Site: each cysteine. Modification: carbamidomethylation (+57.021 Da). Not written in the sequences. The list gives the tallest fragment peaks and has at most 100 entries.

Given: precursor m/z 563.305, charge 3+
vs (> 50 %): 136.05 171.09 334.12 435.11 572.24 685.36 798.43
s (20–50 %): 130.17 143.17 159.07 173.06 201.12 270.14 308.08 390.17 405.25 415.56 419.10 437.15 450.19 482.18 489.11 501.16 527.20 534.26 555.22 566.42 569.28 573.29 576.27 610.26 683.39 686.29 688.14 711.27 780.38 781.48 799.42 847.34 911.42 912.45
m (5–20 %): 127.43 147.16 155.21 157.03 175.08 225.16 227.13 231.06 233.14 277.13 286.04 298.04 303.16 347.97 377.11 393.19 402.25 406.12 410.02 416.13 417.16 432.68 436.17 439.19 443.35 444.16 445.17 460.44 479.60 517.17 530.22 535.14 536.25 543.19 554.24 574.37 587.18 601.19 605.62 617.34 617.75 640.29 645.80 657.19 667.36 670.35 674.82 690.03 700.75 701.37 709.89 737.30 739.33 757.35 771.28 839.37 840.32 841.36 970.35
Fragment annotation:
| m/z | ion |
|---|---|
| 798.43 | y8 |
| 572.24 | y6 |
| 136.05 | imm. Y |
| 435.11 | y5 |
| 685.36 | y7 |
| 171.09 | b2 |
| 911.42 | y9 |
| 143.17 | a2 |
| 799.42 | y8 13C |
| 686.29 | y7 13C |
| 573.29 | y6 13C |
| 566.42 | y11 2+ |
| 270.14 | b3 |
| 912.45 | y9 13C |
| 555.22 | y6-NH3 |
| 436.17 | y5 13C |
| 147.16 | y1 |
| 709.89 | y14 2+ |
| 554.24 | y6-H2O |
| 303.16 | y3-H2O |
| 667.36 | y7-H2O |
Peptide matches:
1. LGVAESGYILIHGGSSK [99%]
Elemental formula: C75H122N20O24 | Matched intensity: 36% | Bonds covered: 9 of 16 | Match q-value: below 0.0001 | Taxon: Trichodesmium erythraeum | Observed mass: 1686.893 Da | Residues the ladder does not order: L1-G2, A4-S6, G7-Y8, G13-S16

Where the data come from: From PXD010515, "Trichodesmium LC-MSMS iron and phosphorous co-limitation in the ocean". The sample under study is from Trichodesmium erythraeum IMS101. Sample conditions: strain: IMS101. The proteins had been digested by trypsin. The experiment used Orbitrap Fusion as its mass spectrometer. Fragment m/z values are accurate only to about 0.5.